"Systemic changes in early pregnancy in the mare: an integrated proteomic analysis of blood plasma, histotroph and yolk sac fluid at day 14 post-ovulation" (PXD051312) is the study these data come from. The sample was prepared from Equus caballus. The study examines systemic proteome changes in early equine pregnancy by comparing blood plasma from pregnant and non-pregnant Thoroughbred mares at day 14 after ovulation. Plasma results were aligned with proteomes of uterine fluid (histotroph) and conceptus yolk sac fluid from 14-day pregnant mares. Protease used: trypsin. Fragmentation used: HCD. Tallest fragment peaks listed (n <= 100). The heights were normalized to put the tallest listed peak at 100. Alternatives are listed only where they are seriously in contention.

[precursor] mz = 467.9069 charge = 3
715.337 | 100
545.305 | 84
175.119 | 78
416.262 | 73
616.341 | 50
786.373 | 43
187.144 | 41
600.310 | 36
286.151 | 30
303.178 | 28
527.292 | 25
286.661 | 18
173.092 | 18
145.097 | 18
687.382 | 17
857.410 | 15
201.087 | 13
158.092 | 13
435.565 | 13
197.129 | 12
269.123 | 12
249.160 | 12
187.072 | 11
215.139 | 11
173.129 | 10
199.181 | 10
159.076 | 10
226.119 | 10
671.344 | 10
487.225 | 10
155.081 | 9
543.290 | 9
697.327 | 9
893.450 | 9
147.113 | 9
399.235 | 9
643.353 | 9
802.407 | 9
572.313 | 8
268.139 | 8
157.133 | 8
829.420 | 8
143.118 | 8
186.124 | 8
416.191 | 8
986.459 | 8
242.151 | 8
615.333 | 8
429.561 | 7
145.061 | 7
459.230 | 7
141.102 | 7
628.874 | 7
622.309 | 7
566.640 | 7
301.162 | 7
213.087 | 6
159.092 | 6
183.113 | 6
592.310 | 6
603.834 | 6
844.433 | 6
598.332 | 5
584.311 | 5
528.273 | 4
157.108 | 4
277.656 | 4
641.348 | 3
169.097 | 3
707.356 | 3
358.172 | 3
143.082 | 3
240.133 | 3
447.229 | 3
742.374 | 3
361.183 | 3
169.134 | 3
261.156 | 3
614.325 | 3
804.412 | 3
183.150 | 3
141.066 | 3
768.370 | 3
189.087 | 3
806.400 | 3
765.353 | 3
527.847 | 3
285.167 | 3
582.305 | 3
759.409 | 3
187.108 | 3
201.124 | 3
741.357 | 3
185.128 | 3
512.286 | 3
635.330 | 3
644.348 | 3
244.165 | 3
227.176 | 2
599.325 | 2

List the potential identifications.
DGSRALDAAELQR (confidence 99%)

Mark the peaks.
143.082 -> int AA, 145.061 -> a(2), 157.108 -> y(1)-H2O, 157.133 -> int AL-CO, 158.092 -> y(1)-NH3, 159.076 -> int DA-CO, 173.092 -> int AE-CO, 175.119 -> y(1), 185.128 -> int AL, 187.072 -> int DA, 201.087 -> int AE, 242.151 -> int LQ, 285.167 -> y(2)-H2O, 286.151 -> y(2)-NH3, 301.162 -> int GSR, 303.178 -> y(2), 358.172 -> b(7) 2+, 399.235 -> y(3)-NH3, 416.191 -> b(4), 416.262 -> y(3), 459.230 -> a(5), 487.225 -> b(5), 527.292 -> y(4)-H2O, 528.273 -> y(4)-NH3, 545.305 -> y(4), 572.313 -> a(6), 582.305 -> b(6)-H2O, 598.332 -> y(5)-H2O, 600.310 -> b(6), 615.333 -> y(11) 2+, 616.341 -> y(5), 635.330 -> y(12)-NH3 2+, 687.382 -> y(6), 697.327 -> b(7)-H2O, 715.337 -> b(7), 768.370 -> b(8)-H2O, 786.373 -> b(8), 802.407 -> y(7), 829.420 -> a(9), 857.410 -> b(9), 986.459 -> b(10)

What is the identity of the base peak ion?
The peak at m/z 715.337 is b(7): the first 7 residues (DGSRALD), charge 1+.

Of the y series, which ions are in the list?
y1, y2, y3, y4, y5, y6, y7 and y11.

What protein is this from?
EF-hand domain-containing protein (A0A9L0RI54), residues 179 to 191; it is shared, with other genes numbering 2.

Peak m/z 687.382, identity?
Ion y(6) is the peak at m/z 687.382: the last 6 residues (AAELQR), charge 1+.